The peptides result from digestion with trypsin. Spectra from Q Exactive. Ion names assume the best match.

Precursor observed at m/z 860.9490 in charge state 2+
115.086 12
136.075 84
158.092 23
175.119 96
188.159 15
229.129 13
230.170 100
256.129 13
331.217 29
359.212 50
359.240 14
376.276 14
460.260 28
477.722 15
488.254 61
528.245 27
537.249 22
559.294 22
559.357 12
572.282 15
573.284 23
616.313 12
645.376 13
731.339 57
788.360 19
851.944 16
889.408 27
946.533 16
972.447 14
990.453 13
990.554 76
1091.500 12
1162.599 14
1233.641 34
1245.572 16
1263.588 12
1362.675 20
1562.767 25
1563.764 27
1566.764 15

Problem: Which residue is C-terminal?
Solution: Arginine, R.

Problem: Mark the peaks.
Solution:
| m/z | ion |
|---|---|
| 158.092 | y1-17 |
| 175.119 | y1 |
| 229.129 | y2-17 |
| 230.170 | tag ion |
| 331.217 | a1 |
| 359.212 | b1 |
| 359.240 | y3 |
| 460.260 | a2 |
| 488.254 | b2 |
| 559.294 | b3 |
| 559.357 | y5 |
| 616.313 | b4 |
| 731.339 | b5 |
| 788.360 | b6 |
| 851.944 | parent-18^2+ |
| 889.408 | b7 |
| 972.447 | b8-18 |
| 990.453 | b8 |
| 990.554 | y10 |
| 1091.500 | b9 |
| 1162.599 | y12 |
| 1233.641 | y13 |
| 1245.572 | b11-18 |
| 1263.588 | b11 |

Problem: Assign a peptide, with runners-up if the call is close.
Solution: (tmt)-EEAGDGTTTATVLAR (very high)

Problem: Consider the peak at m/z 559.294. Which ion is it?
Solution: Peak m/z 559.294 -> b3: the first 3 residues (EEA), charge 1+.

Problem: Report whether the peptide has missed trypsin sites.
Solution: None were missed.

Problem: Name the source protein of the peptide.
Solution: 60 kDa heat shock protein, mitochondrial (HSPD1, P10809), residues 107 to 121.

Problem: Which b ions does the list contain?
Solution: b1, b2, b3, b4, b5, b6, b7, b8, b9 and b11.